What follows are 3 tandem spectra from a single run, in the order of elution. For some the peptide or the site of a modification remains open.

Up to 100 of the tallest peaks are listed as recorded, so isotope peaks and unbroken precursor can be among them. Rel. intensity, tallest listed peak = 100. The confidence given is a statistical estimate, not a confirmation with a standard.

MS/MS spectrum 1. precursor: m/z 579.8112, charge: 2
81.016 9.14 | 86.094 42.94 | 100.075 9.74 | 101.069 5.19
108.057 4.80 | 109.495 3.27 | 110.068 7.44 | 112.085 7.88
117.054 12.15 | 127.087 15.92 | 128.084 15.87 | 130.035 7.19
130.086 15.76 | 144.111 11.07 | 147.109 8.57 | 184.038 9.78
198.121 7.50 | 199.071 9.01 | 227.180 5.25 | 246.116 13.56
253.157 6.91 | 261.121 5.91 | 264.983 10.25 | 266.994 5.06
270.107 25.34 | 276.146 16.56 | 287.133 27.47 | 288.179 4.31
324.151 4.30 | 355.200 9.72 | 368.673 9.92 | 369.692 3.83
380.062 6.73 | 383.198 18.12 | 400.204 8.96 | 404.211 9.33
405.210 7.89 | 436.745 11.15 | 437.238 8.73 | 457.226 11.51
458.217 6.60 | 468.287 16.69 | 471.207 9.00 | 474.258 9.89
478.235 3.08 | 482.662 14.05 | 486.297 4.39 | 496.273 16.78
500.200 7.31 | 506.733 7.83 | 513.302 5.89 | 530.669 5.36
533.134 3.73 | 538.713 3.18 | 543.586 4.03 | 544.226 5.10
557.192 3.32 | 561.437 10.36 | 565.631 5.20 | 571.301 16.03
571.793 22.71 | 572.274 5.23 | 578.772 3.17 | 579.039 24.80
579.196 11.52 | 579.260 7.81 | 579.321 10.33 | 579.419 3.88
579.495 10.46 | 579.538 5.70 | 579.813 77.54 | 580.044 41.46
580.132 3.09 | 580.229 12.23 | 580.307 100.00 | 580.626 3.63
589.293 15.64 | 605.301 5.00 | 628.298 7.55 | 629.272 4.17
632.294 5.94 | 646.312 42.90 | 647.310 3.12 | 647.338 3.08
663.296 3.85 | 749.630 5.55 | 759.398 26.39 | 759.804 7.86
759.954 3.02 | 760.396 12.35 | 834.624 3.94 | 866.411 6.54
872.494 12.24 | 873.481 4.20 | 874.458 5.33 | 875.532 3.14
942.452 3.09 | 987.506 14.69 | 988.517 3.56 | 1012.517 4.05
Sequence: K(+43.01)DLIGNAQEK (probable) or (+43.01)-KDLIGNAQEK (unlikely)
The fragments leave the site open.
Chemical formula: C48H83N15O18 | Calculated monoisotopic mass: 1157.6041 Da | Mass error: +3.3 ppm | Protein: Phosphoserine aminotransferase (L484_026578, W9SMR2)
Peak annotations (best match):
404.211 → y3
589.293 → y5
646.312 → y6
759.398 → y7
872.494 → y8
436.745 → y8^2
987.506 → y9
287.133 → b2
513.302 → b4
1012.517 → b9
130.086 → y1-NH3
458.217 → y4-NH3
572.274 → y5-NH3
628.298 → y6-H2O
270.107 → b2-NH3
383.198 → b3-NH3
496.273 → b4-NH3
369.692 → b7-NH3^2
144.111 → a1
571.301 → precursor-NH3^2
86.094 → L/I immonium
647.310 → y6+i
760.396 → y7+i
988.517 → y9+i

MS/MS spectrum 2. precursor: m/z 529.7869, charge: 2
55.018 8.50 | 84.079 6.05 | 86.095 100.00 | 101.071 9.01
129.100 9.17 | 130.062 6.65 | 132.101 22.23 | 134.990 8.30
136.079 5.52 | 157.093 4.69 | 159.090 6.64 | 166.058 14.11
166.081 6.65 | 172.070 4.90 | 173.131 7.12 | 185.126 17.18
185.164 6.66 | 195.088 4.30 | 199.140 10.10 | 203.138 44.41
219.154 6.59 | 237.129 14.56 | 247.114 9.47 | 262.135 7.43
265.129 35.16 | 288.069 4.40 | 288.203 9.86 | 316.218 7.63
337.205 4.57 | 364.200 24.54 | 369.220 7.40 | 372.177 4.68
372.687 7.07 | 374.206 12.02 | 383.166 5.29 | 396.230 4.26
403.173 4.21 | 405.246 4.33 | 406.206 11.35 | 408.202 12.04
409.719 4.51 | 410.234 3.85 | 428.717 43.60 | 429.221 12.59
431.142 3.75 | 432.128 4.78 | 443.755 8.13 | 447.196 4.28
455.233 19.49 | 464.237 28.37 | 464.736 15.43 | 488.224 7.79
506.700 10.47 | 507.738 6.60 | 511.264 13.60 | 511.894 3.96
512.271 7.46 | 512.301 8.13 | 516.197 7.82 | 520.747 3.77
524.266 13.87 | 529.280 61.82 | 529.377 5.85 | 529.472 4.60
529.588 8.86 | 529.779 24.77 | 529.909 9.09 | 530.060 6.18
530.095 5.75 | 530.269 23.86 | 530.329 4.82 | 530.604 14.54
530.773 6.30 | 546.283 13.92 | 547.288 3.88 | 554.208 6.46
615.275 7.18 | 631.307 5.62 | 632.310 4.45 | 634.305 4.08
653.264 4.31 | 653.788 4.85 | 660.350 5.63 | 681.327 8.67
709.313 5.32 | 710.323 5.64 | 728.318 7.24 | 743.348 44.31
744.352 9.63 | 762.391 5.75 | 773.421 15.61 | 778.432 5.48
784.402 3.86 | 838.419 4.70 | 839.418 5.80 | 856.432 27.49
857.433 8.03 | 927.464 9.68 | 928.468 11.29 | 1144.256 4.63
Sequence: KGC(+57.02)TPAQLAL (unlikely)
Peak annotations:
132.101 → y1
203.138 → y2
316.218 → y3
447.196 → b4
743.348 → b7
372.177 → b7^2
856.432 → b8
428.717 → b8^2
927.464 → b9
464.237 → b9^2
185.126 → y2-H2O
838.419 → b8-H2O
839.418 → b8-NH3
455.233 → b9-H2O^2
410.234 → internal PAQL
86.095 → L/I immonium
101.071 → Q immonium
429.221 → b8^2+i
464.736 → b9^2+i
744.352 → b7+i
857.433 → b8+i
928.468 → b9+i

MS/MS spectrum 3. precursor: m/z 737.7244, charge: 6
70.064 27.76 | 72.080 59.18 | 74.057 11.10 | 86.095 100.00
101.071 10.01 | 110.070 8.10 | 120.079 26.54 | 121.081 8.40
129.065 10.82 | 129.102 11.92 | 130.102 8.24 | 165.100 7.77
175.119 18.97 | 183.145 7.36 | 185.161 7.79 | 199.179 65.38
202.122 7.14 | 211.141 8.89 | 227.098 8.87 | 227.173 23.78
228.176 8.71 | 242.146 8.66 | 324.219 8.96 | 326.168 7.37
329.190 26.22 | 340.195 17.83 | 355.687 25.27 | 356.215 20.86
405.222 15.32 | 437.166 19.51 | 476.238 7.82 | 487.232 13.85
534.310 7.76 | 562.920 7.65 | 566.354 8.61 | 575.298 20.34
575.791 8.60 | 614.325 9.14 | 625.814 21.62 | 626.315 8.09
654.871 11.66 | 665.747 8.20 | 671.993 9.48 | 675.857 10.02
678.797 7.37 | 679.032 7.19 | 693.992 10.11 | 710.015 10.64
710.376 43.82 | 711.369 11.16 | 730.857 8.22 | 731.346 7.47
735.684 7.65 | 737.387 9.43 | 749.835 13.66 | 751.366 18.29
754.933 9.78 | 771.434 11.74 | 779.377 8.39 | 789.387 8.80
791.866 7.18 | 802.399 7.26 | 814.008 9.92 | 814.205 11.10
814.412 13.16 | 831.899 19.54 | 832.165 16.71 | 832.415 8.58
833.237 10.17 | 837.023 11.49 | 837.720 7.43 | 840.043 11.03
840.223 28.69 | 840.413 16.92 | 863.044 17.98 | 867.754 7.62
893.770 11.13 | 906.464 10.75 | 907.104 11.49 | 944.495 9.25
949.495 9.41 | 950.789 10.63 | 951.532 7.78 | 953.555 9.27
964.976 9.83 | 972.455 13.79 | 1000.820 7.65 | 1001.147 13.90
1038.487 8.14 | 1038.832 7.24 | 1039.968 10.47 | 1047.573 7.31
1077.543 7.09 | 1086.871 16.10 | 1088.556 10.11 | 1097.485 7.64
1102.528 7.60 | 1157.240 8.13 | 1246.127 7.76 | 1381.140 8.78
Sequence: LLEPIKEQFPIISYADFYQLAGVVAVEVTGGPEVPFHPGR + a potassium ion in place of a proton (+37.956 Da) (site open) (possible)
Peak annotations:
175.119 → y1
329.190 → y3
165.100 → y3^2
710.376 → y6
355.687 → y6^2
405.222 → y7^2
575.298 → y11^2
625.814 → y12^2
893.770 → y25^3
1000.820 → y28^3
1038.487 → y29^3
227.173 → b2
356.215 → b3
566.354 → b5
951.532 → b8
654.871 → b11^2
754.933 → b13^2
749.835 → y14-H2O^2
199.179 → a2
129.065 → internal AG
211.141 → internal PI
326.168 → internal PEV
437.166 → internal SYAD
70.064 → P immonium
72.080 → V immonium
86.095 → L/I immonium
101.071 → Q immonium
110.070 → H immonium
120.079 → F immonium
228.176 → b2+i
626.315 → y12^2+i
1001.147 → y28^3+i

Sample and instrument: Biological source: Morus alba. Morus alba cell suspension cultures were elicited with methyl-beta-cyclodextrin plus methyl jasmonate to study stilbene biosynthesis. Elicited and control cultures were sampled over a time course, and label-free proteomics was run at 24, 48 and 72 hours alongside RNA-seq used to reannotate the genome. Conditions of this sample: material: suspension culture cells; extract: total protein, phenol extraction, tryptic digest. The enzyme used for digestion was trypsin. Spectra were recorded on 6550 iFunnel Q-TOF LC/MS using CID fragmentation.